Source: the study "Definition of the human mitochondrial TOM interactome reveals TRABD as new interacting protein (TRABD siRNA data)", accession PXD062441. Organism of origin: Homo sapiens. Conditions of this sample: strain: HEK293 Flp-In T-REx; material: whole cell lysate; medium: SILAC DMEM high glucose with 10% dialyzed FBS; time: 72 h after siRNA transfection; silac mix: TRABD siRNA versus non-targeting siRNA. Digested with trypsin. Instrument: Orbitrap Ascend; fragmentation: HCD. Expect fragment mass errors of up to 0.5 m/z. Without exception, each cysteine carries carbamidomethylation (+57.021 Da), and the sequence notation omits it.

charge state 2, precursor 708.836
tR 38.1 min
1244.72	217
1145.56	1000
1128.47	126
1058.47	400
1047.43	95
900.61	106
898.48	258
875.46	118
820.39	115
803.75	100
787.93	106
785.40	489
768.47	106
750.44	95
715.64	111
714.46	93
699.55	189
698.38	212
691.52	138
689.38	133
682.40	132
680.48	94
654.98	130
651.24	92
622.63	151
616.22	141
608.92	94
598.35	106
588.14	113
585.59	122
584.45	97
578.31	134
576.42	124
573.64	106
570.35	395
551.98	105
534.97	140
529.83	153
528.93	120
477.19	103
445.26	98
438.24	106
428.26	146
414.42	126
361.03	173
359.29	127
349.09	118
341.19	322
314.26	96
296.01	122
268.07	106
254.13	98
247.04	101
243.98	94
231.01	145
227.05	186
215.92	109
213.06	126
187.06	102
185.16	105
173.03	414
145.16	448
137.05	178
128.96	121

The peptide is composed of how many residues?
It has 12 residues.

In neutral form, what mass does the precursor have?
By the relation M = (m/z − 1.00728) × 2, M is 1415.657 Da.

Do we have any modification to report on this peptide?
Yes, list a heavy SILAC label on K12.

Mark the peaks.
m/z 341.19: y2
m/z 570.35: y4
m/z 698.38: y5
m/z 785.40: y6
m/z 898.48: y7
m/z 1058.47: y8
m/z 529.83: y8++
m/z 1145.56: y9
m/z 1244.72: y10
m/z 173.03: b2
m/z 359.29: b4
m/z 137.05: y1-H2O
m/z 438.24: y3-H2O
m/z 1128.47: y9-NH3
m/z 254.13: b3-H2O
m/z 145.16: a2

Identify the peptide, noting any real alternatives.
{"TAVSCLSQNDWK(+8.01)": 0.99}

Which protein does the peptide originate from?
DCN1-like protein 1 (DCUN1D1, Q96GG9), residues 25 to 36.

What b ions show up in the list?
b2 and b4.

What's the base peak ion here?
The ion at m/z 1145.56 is y9, corresponding to the last 9 residues (SCLSQNDWK), charge 1+.